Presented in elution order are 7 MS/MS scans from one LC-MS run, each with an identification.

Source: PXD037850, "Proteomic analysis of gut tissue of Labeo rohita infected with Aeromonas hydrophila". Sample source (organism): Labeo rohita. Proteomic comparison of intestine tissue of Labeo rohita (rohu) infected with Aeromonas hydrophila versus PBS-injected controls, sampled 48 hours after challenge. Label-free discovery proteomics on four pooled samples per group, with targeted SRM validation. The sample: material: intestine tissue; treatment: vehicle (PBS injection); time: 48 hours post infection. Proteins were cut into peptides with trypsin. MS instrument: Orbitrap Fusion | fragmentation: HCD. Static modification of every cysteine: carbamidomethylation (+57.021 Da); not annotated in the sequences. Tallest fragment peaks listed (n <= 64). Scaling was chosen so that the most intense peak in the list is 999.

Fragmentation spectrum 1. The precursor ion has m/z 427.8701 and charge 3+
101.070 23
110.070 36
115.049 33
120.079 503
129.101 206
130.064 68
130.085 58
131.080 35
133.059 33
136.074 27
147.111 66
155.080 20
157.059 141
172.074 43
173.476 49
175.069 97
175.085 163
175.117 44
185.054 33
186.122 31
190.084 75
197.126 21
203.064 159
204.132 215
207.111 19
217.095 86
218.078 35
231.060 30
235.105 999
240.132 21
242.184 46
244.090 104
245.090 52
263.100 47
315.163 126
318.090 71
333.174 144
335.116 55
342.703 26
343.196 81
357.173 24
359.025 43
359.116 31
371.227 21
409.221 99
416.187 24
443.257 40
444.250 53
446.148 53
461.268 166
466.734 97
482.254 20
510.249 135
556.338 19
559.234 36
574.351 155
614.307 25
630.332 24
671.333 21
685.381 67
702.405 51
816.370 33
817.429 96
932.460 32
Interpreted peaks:
- y1, 147.11
- y2, 204.13
- y3, 333.17
- y4, 461.27
- y5, 574.35
- y6, 702.41
- y7, 817.43
- y7++, 409.22
- y8, 932.46
- y8++, 466.73
- y9++, 510.25
- b2, 263.10
- y1-H2O, 129.10
- y1-NH3, 130.09
- y2-H2O, 186.12
- y3-H2O, 315.16
- y4-H2O, 443.26
- y5-H2O, 556.34
- y6-NH3, 685.38
- y6-H2O++, 342.70
- y6-NH3++, 343.20
- b2-H2O, 245.09
- b10-H2O++, 559.23
- a2, 235.11
- internal SD-CO, 175.07
- internal SD-H2O, 185.05
- internal SD, 203.06
- internal DD, 231.06
- internal LK, 242.18
- internal DQ, 244.09
- internal SDD, 318.09
- internal DQL, 357.17
- internal DDQ, 359.12
- internal LKE, 371.23
- internal SDDQ, 446.15
- Q immonium, 101.07
- F immonium, 120.08
Best hit: DFSDDQLKEGK
Probability correct: 99%
Chemical formula: C54H84N14O22 | Explained intensity: 77% | Cleavages seen: 9 of 10 | Measured neutral mass: 1280.588 Da

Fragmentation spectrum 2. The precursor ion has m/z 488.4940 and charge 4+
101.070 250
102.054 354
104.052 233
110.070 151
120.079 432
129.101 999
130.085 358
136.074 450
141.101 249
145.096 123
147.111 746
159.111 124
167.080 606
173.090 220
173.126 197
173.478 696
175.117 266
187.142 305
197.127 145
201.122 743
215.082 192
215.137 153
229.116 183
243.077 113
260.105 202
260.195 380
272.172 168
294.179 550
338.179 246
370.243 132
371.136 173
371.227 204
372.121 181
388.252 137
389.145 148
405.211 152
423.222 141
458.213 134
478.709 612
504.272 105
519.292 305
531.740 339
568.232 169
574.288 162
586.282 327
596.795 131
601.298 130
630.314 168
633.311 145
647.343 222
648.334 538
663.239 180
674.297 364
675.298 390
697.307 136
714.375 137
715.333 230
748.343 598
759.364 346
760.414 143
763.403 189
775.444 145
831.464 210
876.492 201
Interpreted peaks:
- y1, 147.11
- y2, 260.20
- y3, 388.25
- y4, 519.29
- y5, 648.33
- b2, 173.09
- b6, 674.30
- b9++, 531.74
- y1-H2O, 129.10
- y1-NH3, 130.09
- y3-H2O, 370.24
- y3-NH3, 371.23
- y6-NH3, 759.36
- b8-H2O++, 458.21
- a2, 145.10
- internal QEM-H2O, 371.14
- internal QEM, 389.15
- Q immonium, 101.07
- E immonium, 102.05
- M immonium, 104.05
Best hit: ATKDEEKMEIQEMQLK
Probability correct: 99%
Chemical formula: C81H139N21O30S2 | Explained intensity: 36% | Cleavages seen: 8 of 15 | Protein match: Gamma-secretase subunit APH-1 (ROHU_010430, A0A498LY90) | Measured neutral mass: 1949.947 Da

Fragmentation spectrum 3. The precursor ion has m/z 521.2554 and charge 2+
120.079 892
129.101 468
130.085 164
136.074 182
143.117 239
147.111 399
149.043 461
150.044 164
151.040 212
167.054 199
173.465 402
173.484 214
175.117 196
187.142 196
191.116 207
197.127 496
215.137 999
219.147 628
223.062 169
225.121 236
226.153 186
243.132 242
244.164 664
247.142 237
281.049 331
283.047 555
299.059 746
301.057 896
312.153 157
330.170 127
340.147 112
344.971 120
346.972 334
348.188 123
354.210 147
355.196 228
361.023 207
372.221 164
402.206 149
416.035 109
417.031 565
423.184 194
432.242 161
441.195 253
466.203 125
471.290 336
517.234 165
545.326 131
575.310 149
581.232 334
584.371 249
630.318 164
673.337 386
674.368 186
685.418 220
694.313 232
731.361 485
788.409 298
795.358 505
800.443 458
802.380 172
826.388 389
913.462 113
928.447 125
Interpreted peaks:
- y1, 175.12
- y4, 466.20
- y5, 581.23
- y6, 694.31
- y7, 795.36
- b2, 247.14
- b3, 348.19
- y4-CH4SO, 402.21
- y5-CH4SO, 517.23
- y6-CH4SO, 630.32
- y7-CH4SO, 731.36
- a2, 219.15
- F immonium, 120.08
Best hit: VFTLDSGM(ox)R
Probability correct: 99%
Chemical formula: C44H72N12O15S | Explained intensity: 22% | Cleavages seen: 5 of 8 | Measured neutral mass: 1040.496 Da
Probable second peptide in the scan: EIDTLVQPK (2+), giving y1 147.11, b2 243.13, y2 244.16, y3 372.22, y4 471.29, y5 584.37, y6 685.42, y7 800.44

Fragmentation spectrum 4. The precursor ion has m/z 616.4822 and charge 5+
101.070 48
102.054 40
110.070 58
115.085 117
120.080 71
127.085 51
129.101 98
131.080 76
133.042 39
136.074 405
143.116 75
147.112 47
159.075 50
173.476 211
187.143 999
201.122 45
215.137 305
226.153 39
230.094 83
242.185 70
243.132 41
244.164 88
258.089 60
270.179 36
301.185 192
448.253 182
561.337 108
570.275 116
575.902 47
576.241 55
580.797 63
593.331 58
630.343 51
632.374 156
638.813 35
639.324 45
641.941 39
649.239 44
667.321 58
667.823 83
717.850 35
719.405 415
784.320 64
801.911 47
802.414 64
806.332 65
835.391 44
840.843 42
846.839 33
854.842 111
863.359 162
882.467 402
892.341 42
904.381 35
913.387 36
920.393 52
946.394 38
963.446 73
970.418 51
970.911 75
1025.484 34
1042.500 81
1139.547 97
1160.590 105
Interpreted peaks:
- y1, 147.11
- y2, 244.16
- y3, 301.19
- y4, 448.25
- y5, 561.34
- y6, 632.37
- y7, 719.41
- y8, 882.47
- y9, 1042.50
- y10, 1139.55
- y10++, 570.28
- b2, 215.14
- b17++, 913.39
- b18++, 970.42
- y1-H2O, 129.10
- y2-H2O, 226.15
- b17-H2O++, 904.38
- a2, 187.14
- internal SA-CO, 131.08
- internal SA, 159.08
- internal LS, 201.12
- internal PC-CO, 230.09
- internal PC, 258.09
- internal PYCNN, 649.24
- E immonium, 102.05
- H immonium, 110.07
- F immonium, 120.08
- C(cam) immonium, 133.04
- Y immonium, 136.07
- b18++ M+1, 970.91
Best hit: TLSAGSHAEHDGKPYCNNPCYSALFGPK
Probability correct: 90%
Chemical formula: C133H196N38O43S2 | Explained intensity: 67% | Cleavages seen: 12 of 27 | Measured neutral mass: 3077.375 Da

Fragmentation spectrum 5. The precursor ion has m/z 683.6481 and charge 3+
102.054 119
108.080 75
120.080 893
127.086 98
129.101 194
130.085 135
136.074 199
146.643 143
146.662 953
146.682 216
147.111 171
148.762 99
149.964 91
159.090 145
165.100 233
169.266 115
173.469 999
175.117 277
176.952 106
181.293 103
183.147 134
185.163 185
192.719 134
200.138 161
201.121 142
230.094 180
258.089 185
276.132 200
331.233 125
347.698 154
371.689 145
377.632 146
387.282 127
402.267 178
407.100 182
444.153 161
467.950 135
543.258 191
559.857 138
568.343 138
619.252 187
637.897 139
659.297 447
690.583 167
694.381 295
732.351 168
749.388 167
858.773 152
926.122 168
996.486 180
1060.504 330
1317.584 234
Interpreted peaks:
- y1, 147.11
- y3, 331.23
- y4, 402.27
- y10, 1060.50
- y12, 1317.58
- y12++, 659.30
- b5, 619.25
- y1-H2O, 129.10
- y1-NH3, 130.09
- a2, 185.16
- E immonium, 102.05
Best hit: VLCDMIPCGEEEVDAAIK
Probability correct: 90%
Chemical formula: C85H141N21O31S3 | Explained intensity: 21% | Cleavages seen: 6 of 17 | Measured neutral mass: 2047.922 Da

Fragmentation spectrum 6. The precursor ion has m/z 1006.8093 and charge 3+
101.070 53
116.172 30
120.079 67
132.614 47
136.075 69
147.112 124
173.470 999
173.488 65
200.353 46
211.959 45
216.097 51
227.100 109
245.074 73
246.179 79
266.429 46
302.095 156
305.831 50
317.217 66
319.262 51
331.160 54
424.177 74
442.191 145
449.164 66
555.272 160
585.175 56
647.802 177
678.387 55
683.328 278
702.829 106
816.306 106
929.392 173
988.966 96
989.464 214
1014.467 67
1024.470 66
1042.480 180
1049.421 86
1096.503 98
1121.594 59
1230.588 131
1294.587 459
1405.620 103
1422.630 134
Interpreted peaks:
- y1, 147.11
- y2, 246.18
- y3, 317.22
- y6, 678.39
- y9, 1096.50
- y11, 1294.59
- y11++, 647.80
- y12, 1422.63
- y17++, 988.97
- b2, 245.07
- b3, 302.10
- b4, 449.16
- b7, 816.31
- b8, 929.39
- b9, 1042.48
- y11-CH4SO, 1230.59
- y12-NH3, 1405.62
- y12-H2O++, 702.83
- b9-H2O, 1024.47
- internal SQ, 216.10
- internal PE, 227.10
- internal PESQ, 442.19
- internal PESQI, 555.27
- internal PESQIQ, 683.33
- Q immonium, 101.07
- F immonium, 120.08
- Y immonium, 136.08
- y17++ M+1, 989.46
Best hit: DEGFYGFLLPESQIQPTCEETM(ox)LAVK
Probability correct: 90%
Chemical formula: C134H204N30O45S2 | Explained intensity: 67% | Cleavages seen: 13 of 25 | Measured neutral mass: 3017.406 Da

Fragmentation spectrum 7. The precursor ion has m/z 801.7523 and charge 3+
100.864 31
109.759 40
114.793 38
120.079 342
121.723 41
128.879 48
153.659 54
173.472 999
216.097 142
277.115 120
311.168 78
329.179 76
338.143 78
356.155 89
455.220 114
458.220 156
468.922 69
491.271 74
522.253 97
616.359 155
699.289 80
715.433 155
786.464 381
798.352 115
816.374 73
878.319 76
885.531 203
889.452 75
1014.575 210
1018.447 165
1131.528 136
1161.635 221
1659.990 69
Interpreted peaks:
- y6, 616.36
- y7, 715.43
- y8, 786.46
- y9, 885.53
- y10, 1014.58
- y11, 1161.64
- b2, 216.10
- b3, 329.18
- b4, 458.22
- b8, 816.37
- b3-H2O, 311.17
- b7-H2O, 699.29
- b8-H2O, 798.35
- internal FE, 277.12
- F immonium, 120.08
Best hit: NTIEDGSVVAGAGAFEVAVADALVK
Probability correct: 90%
Chemical formula: C105H171N27O37 | Explained intensity: 52% | Cleavages seen: 10 of 24 | Measured neutral mass: 2402.235 Da